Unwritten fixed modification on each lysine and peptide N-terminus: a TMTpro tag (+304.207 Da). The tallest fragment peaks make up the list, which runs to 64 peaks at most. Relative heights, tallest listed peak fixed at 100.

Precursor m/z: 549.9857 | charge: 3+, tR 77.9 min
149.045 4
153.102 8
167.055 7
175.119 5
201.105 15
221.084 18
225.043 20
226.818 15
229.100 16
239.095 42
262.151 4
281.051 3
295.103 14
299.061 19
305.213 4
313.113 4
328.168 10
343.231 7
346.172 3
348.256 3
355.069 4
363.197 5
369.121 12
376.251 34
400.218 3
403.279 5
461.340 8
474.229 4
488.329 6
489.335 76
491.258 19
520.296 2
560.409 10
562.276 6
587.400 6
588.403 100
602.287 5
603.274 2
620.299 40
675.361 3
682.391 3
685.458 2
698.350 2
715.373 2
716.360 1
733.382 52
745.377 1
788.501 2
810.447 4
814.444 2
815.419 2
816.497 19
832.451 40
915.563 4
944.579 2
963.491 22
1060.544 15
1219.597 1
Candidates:
1. ALVPMVIEQTSR (0.99)
Molecular formula: C66[13C]7H127N17[15N]2O21S; Calculated monoisotopic mass: 1646.9350 Da; Explained intensity: 71%; Bond coverage: 11 of 11; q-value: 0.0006
Interpreted peaks: y(1) = 175.119; y(2) = 262.151; y(3) = 363.197; y(4) = 491.258; y(5) = 620.299; y(6) = 733.382; y(7) = 832.451; y(8) = 963.491; y(9) = 1060.544; b(1) = 376.251; b(2) = 489.335; b(3) = 588.403; b(4) = 685.458; b(5) = 816.497; b(6) = 915.563; y(3)-NH3 = 346.172; y(4)-NH3 = 474.229; y(5)-H2O = 602.287; y(5)-NH3 = 603.274; y(6)-H2O = 715.373; y(6)-NH3 = 716.360; y(7)-H2O = 814.444; y(7)-NH3 = 815.419; a(1) = 348.256; a(2) = 461.340; a(3) = 560.409; a(5) = 788.501; int(PM-CO) = 201.105; int(PM) = 229.100; int(VPM) = 328.168; int(PMVIEQ) = 698.350; cleaved tag = 305.213

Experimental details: The peptides come from proteins digested with trypsin. Acquisition instrument: Orbitrap Fusion Lumos.